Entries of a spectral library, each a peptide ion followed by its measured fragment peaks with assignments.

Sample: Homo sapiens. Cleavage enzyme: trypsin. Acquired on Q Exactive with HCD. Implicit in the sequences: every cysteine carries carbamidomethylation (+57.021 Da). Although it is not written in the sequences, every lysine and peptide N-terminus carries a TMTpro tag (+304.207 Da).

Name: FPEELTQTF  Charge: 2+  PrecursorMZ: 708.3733
101.071	11	imm(Q)
102.055	14	imm(E)
119.082	5	?
120.081	14	imm(F)
140.071	3	?
166.086	25	y1
167.081	3	?
184.108	5	?
185.092	5	?
195.076	4	?
197.128	7	int(LT-H2O)
199.108	3	int(PE-CO)
212.103	9	int(TQ-H2O)
213.087	8	?
215.139	5	int(LT)
221.128	2	?
225.123	5	?
227.102	9	int(PE)
230.113	17	int(TQ)
230.170	3	?
249.123	7	y2-H2O
267.134	11	y2
275.171	4	?
305.214	12	tag ion
308.160	3	?
326.171	3	?
356.145	13	int(PEE)
359.172	3	?
360.155	5	?
377.182	5	y3-H2O
424.288	23	a1
451.280	3	?
452.283	100	b1
650.384	5	a3
678.378	33	b3
779.426	11	a4
807.421	65	b4
892.507	3	a5
920.504	10	b5
1003.543	4	b6-H2O
Conf.: 99%

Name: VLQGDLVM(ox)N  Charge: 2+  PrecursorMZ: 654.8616
101.071	8	imm(Q)
102.055	3	?
110.072	20	?
120.081	7	?
136.076	9	?
145.061	3	?
166.086	18	?
171.040	7	?
186.076	3	?
188.066	9	?
198.087	3	?
199.071	5	?
216.098	29	y2-CH4SO
217.064	4	?
230.085	3	?
230.170	5	?
245.059	4	?
247.111	6	int(VM(ox))
262.085	6	y2-H2O
263.069	9	y2-NH3
280.096	34	y2
301.114	4	int(QGD)
305.214	12	tag ion
315.166	4	y3-CH4SO
323.215	7	?
376.288	14	a1
403.279	3	?
404.283	51	b1
451.320	10	?
517.367	36	b2
534.393	4	?
552.301	4	?
645.425	14	b3
702.448	5	b4
800.447	3	b5-NH3
816.471	7	?
817.473	100	b5
902.563	8	a6
930.558	22	b6
1029.627	3	b7
Conf.: 99%